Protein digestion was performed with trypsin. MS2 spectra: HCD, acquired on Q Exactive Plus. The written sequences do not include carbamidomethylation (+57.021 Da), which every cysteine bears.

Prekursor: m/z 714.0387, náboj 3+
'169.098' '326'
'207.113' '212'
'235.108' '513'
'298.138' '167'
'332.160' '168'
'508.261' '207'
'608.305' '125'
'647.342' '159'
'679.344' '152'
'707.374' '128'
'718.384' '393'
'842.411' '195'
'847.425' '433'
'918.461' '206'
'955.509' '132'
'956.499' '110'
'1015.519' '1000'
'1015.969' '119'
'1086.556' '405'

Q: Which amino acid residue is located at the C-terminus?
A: R (arginine).

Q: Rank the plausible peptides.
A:
1. YALPAYYIVAPAEASSNLAR (0.99)

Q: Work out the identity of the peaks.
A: 647.342 = y6; 718.384 = y7; 847.425 = y8; 918.461 = y9; 1015.519 = y10; 508.261 = y10^2; 1086.556 = y11; 235.108 = b2; 679.344 = b6; 842.411 = b7; 207.113 = a2; 169.098 = int. PA; 298.138 = int. PAE; 332.160 = int. PAY; 608.305 = int. PAYYI; 707.374 = int. PAYYIV

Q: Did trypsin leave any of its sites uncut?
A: Missed sites: 0.

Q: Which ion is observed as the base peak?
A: The signal at m/z 1015.519 corresponds to y10, namely the last 10 residues (PAEASSNLAR), charge 1+.